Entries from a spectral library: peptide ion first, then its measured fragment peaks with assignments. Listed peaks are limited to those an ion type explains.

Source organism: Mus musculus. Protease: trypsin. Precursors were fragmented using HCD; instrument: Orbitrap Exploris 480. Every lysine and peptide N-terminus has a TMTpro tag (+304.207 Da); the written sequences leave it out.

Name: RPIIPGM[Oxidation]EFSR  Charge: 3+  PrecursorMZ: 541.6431
120.0816 253 F immonium
158.0935 63 y1-17
175.1202 356 y1
231.1635 55 b1^2+
245.1262 88 y2-17
305.2166 54 cleaved tag
336.2323 47 b3^2+
392.7751 66 b4^2+
409.2225 161 y3
469.8131 61 b6^2+
520.3095 999 precursor-64^3+
538.2661 84 y4
607.8531 50 b8^2+
621.3036 49 y5-64
654.4300 211 b3-17
678.3253 162 y6-64
715.8973 78 b10-18^2+
775.3783 573 y7-64
784.5421 43 b4
839.3788 71 y7
888.4633 73 y8-64
1098.6013 439 y10-64
Confidence: 99%

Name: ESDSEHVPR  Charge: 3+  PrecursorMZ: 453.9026
158.0935 49 y1-17
175.1202 453 y1
209.1413 155 HV-28 internal
237.1365 172 HV internal
249.1002 108 EH-18 internal
254.6552 505 y4^2+
255.1473 263 y2-17
267.1111 67 EH internal
272.1740 999 y2
305.2166 92 cleaved tag
310.1719 50 y5-18^2+
336.1327 32 SEH-18 internal
354.1435 64 SEH internal
354.2165 43 y3-17
362.6932 67 y6^2+
366.1800 38 EHV internal
371.2429 596 y3
406.2654 47 a1
434.2602 296 b1
495.2328 87 b6^2+
503.2817 89 b2-18
508.3028 623 y4
521.2928 150 b2
618.3094 32 b3-18
619.3368 51 y5-18
636.3207 593 b3
637.3467 108 y5
695.3583 68 a4
705.3431 121 b4-18
723.3533 222 b4
724.3823 180 y6
824.4023 169 a5
834.3864 55 b5-18
839.4066 97 y7
852.3972 383 b5
908.4272 47 y8-18
926.4395 280 y8
Confidence: 99%